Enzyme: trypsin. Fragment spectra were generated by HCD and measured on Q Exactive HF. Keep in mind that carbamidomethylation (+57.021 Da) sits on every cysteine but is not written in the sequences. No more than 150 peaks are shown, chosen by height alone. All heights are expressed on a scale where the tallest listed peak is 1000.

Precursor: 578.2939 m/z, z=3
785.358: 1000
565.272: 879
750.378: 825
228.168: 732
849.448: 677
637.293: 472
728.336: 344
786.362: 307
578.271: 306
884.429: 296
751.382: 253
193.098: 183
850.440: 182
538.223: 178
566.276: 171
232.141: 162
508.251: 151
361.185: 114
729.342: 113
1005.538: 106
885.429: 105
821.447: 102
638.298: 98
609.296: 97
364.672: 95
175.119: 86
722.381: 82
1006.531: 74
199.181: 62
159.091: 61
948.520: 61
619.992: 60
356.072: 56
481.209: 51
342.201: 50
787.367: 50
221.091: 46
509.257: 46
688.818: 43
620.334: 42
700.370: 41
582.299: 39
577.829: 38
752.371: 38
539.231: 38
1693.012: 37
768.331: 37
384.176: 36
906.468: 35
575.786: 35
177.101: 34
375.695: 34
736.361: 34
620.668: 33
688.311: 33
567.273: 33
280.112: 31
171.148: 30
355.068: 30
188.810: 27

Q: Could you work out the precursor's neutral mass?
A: By the relation M = (m/z − 1.00728) × 3, M is 1731.860 Da.

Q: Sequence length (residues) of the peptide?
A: A total of 16 residues.

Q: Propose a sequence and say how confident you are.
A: DLDHGVLVVGYGFEGR, probability 99%

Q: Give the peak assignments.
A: y7 785.358 | y5 565.272 | b7 750.378 | b8 849.448 | b6 637.293 | y6 728.336 | y7 M+1 786.362 | y8 884.429 | b7 M+1 751.382 | int(GY-CO) 193.098 | b5 538.223 | y5 M+1 566.276 | y2 232.141 | y4 508.251 | y3 361.185 | y6 M+1 729.342 | b10 1005.538 | y8 M+1 885.429 | a8 821.447 | b6 M+1 638.298 | a6 609.296 | y6 2+ 364.672 | y1 175.119 | a7 722.381 | b9 948.520 | b4 481.209 | y7 M+2 787.367 | int(GY) 221.091 | y4 M+1 509.257 | b5 M+1 539.231 | y7-NH3 768.331 | y7-H2O 2+ 384.176 | b7 2+ 375.695

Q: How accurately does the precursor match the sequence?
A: The m/z should be 578.2933 in theory, so the error is +1.1 ppm.